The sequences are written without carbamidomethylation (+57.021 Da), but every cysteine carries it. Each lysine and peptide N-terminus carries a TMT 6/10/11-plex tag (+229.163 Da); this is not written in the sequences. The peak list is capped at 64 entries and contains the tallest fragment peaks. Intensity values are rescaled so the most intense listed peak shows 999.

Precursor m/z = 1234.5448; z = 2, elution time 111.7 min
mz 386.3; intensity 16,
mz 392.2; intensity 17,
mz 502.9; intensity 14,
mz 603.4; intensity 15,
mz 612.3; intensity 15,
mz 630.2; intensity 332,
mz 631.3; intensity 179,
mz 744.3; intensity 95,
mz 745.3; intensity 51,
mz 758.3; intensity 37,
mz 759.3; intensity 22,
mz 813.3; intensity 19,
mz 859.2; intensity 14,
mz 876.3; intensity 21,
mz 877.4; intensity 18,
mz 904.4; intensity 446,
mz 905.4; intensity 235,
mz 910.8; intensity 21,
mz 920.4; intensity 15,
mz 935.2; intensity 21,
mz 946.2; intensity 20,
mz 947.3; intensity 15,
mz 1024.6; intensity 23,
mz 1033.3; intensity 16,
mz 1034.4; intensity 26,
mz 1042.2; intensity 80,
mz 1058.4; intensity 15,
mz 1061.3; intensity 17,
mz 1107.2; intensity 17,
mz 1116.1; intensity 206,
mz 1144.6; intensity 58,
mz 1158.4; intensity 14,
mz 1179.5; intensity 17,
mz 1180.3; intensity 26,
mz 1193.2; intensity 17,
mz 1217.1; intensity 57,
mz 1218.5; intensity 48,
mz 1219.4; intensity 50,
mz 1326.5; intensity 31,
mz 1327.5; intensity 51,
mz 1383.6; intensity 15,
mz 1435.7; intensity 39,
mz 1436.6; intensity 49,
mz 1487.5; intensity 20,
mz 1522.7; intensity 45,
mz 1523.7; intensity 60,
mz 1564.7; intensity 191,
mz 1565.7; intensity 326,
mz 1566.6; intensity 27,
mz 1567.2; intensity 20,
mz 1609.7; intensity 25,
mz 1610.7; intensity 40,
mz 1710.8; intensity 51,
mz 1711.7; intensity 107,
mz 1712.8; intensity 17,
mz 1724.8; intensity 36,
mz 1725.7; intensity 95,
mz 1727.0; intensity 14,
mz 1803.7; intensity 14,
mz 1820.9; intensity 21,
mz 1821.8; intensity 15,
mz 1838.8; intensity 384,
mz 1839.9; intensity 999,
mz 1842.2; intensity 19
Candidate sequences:
1) LCQLCPGCGCSSTQPFFGY 99%
Mods: only the fixed ones | Elemental formula: C103[13C]4H159N26[15N]O32S4 | Calculated monoisotopic mass: 2467.0632 Da | Bond coverage: 8 of 18 | Precursor neutral mass: 2467.075 Da | Specificity: one end was not made by the enzyme | Order taken from the database: L1-L4, P6-C8, G9-C10, P15-Y19
Ions assigned:
m/z 904.4: b5
m/z 1838.8: b14
m/z 630.2: y5
m/z 905.4: b5 13C
m/z 1564.7: y14
m/z 744.3: b4
m/z 1710.8: b13
m/z 745.3: b4 13C
m/z 1218.5: b8
m/z 1522.7: b11
m/z 1435.7: b10
m/z 758.3: y6
m/z 1724.8: y15
m/z 1609.7: b12
m/z 759.3: y6 13C
m/z 1820.9: b14-18
m/z 876.3: a5
m/z 946.2: y8
m/z 947.3: y8 13C

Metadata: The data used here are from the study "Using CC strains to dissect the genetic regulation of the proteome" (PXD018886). Sample origin: Mus musculus. Sample conditions: material: liver; strain: Collaborative Cross inbred strains (mixed); mixed: 10 Collaborative Cross mice of both sexes plus pooled reference channel. Enzymatic digestion was performed using trypsin. Precursors were fragmented using CID; instrument: Orbitrap Fusion Lumos. Low-resolution MS/MS; allow 0.5 m/z on fragment masses.